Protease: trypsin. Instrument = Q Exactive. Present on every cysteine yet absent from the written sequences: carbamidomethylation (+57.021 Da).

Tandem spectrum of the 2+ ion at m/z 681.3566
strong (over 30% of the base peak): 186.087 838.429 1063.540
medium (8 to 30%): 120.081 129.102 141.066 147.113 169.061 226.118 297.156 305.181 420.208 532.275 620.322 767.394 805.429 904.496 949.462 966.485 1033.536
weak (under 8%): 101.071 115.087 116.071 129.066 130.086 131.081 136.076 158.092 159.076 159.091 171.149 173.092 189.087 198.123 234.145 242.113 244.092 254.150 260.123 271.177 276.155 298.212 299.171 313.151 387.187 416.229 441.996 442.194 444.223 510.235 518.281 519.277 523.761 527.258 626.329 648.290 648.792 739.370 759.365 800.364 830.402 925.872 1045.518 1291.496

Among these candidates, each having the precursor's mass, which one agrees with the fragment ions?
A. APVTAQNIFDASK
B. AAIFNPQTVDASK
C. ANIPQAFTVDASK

Which one? C, ANIPQAFTVDASK. Matched b and y ions per candidate: 4 for A, 6 for B and 13 for C.

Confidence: near certain
Peaks accounted for: 101.071 (imm Q) | 120.081 (imm F) | 129.102 (y1-H2O) | 130.086 (y1-NH3) | 147.113 (y1) | 158.092 (a2) | 169.061 (b2-NH3) | 186.087 (b2) | 198.123 (internal-PQ-CO) | 226.118 (internal-PQ) | 234.145 (y2) | 271.177 (a3) | 297.156 (internal-PQA) | 299.171 (b3) | 305.181 (y3) | 387.187 (internal-TVDA) | 420.208 (y4) | 444.223 (internal-PQAF) | 519.277 (y5) | 523.761 (y10-NH3^2) | 532.275 (y10^2) | 620.322 (y6) | 767.394 (y7) | 838.429 (y8) | 949.462 (y9-NH3) | 966.485 (y9) | 1063.540 (y10)
Probably co-isolated: TGTAEVSSILEEK, 2+, precursor 682.35. Ions: 159.076 (b2) | 260.123 (b3) | 276.155 (y2) | 518.281 (y4) | 805.429 (y7) | 904.496 (y8) | 1033.536 (y9)